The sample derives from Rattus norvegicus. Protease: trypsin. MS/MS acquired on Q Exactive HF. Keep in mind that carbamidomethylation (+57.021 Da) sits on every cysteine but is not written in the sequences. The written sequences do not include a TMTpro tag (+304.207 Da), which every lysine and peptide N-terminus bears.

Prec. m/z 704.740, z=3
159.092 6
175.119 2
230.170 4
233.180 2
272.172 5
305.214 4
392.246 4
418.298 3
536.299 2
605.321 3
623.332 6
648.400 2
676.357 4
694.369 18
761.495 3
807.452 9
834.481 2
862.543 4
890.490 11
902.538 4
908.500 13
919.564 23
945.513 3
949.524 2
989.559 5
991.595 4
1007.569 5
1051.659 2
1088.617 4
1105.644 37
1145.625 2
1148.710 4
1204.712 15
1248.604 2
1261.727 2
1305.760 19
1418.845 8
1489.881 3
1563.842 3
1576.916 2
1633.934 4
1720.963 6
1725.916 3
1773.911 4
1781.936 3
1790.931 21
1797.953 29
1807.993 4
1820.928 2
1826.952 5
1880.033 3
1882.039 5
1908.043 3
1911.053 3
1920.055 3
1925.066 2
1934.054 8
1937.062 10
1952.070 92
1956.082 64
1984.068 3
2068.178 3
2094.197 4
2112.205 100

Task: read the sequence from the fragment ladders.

The neutral mass of the precursor (m/z 704.740, 3+) is 2111.198 Da.

y series, read from the C-terminus, starting from water plus a proton (19.018):
y1 175.119: +156.101 = R
y2 272.172: +97.053 = P
y4 761.495: +489.323 = perhaps G + K(+304.21) (order unknown)
y5 862.543: +101.048 = T
y6 919.564: +57.021 = G
y7 1105.644: +186.080 = W
y8 1204.712: +99.068 = V
y9 1305.760: +101.048 = T
y10 1418.845: +113.085 = L/I
y11 1489.881: +71.036 = A
y12 1576.916: +87.035 = S
y13 1633.934: +57.018 = G
y14 1720.963: +87.029 = S
What remains between the final y ion and the whole peptide (MH+)? 391.24 = S with the terminal +304.21

Starting from a proton (1.007), the b series reads from the N-terminus:
b1 392.246: +391.239 = S with the terminal +304.21
b3 536.299: +144.053 = perhaps G + S (order unknown)
b4 623.332: +87.033 = S
b5 694.369: +71.037 = A
b6 807.452: +113.083 = L/I
b7 908.500: +101.048 = T
b8 1007.569: +99.069 = V

What the steps support is SSGSALTVWGT{489.323}PR; they leave the rest open. Mass does not tell L from I, so L stands for either.

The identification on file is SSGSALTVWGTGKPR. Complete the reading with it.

Gap 489.323 -> GK[TMTpro] (489.324)
Total: 2111.198 Da calculated, 2111.198 Da from the precursor.

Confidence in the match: 0.99
Ion assignments:
2112.205 parent
1105.644 y7
919.564 y6
1305.760 y9
694.369 b5
1204.712 y8
908.500 b7
890.490 b7-H2O
807.452 b6
1418.845 y10
623.332 b4
1720.963 y14
159.092 imm(W)
1007.569 b8
989.559 b8-H2O
272.172 y2
1633.934 y13
862.543 y5
1088.617 y7-NH3
902.538 y6-NH3
676.357 b5-H2O
392.246 b1
305.214 tag ion
761.495 y4
1489.881 y11
605.321 b4-H2O
175.119 y1
648.400 int(GTGK)
536.299 b3
1576.916 y12